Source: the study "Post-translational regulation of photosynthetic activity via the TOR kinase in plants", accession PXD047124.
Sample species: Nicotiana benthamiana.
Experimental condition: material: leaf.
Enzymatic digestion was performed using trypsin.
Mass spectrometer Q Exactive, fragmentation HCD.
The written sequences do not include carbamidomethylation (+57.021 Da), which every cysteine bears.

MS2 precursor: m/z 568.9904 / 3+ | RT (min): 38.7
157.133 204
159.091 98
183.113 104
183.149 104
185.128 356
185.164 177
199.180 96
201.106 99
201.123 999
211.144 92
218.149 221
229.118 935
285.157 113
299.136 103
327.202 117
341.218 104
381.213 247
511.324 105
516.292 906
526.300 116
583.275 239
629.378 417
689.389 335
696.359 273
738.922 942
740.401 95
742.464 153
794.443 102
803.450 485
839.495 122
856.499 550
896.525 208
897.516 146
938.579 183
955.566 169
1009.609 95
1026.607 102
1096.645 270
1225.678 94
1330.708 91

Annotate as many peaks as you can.
- 218.149: y2
- 381.213: y3
- 583.275: y5
- 696.359: y6
- 689.389: y12++
- 738.922: y13++
- 803.450: y14++
- 229.118: b2
- 896.525: b8
- 1009.609: b9
- 794.443: y14-H2O++
- 201.123: a2
- 157.133: int(AL-CO)
- 185.128: int(AL)

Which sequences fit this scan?
#1 VEVALRDLILSDYAK (prob. 0.99)

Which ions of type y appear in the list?
y2, y3, y5, y6, y12, y13 and y14.

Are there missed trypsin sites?
1, C-terminal to R6.